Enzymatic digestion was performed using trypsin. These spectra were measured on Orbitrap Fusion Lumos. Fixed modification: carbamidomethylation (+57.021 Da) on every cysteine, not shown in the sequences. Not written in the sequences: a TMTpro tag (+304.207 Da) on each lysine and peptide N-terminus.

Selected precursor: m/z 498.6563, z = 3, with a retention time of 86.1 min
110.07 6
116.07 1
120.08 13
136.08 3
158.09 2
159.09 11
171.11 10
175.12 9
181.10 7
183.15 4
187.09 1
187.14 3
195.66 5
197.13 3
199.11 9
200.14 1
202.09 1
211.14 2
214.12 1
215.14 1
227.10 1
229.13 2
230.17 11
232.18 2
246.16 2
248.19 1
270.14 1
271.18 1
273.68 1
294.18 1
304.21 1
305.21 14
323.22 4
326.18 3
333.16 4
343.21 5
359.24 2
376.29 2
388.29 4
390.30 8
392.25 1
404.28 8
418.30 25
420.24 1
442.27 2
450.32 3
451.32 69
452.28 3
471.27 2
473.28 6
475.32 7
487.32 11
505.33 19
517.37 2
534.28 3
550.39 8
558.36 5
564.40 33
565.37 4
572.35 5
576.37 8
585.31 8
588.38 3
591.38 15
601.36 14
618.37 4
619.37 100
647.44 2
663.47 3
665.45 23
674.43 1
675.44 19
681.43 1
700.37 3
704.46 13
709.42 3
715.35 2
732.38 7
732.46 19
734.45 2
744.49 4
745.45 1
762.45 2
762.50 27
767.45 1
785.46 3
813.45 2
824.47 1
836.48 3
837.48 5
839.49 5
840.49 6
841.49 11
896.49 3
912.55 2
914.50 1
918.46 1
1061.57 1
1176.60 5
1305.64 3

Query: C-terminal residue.
That is lysine (K).

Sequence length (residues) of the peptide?
A total of 8 residues.

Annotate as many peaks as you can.
b3 = 619.37, y1 = 451.32, y2 = 564.40, y4 = 762.50, b1 = 418.30, y3 = 665.45, b4 = 732.46, b2 = 505.33, a3 = 591.38, whole tag = 305.21, b3-H2O = 601.36, a4 = 704.46, b2-H2O = 487.32, int. PT-CO = 171.11, int. PT = 199.11, a1 = 390.30, int. PT-H2O = 181.10, int. IP-CO = 183.15, y4-H2O = 744.49, int. TI-H2O = 197.13, int. TI-CO = 187.14, int. IP = 211.14, y3-H2O = 647.44, b6-H2O = 912.55, int. TI = 215.14

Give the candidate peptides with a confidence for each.
ISNIPTIK
Confidence: 99%

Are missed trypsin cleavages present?
No missed sites.

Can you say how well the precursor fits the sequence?
m/z calculated: 498.6564. Resulting error: -0.2 ppm.

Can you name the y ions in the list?
y1, y2, y3 and y4.

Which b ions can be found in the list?
b1, b2, b3 and b4.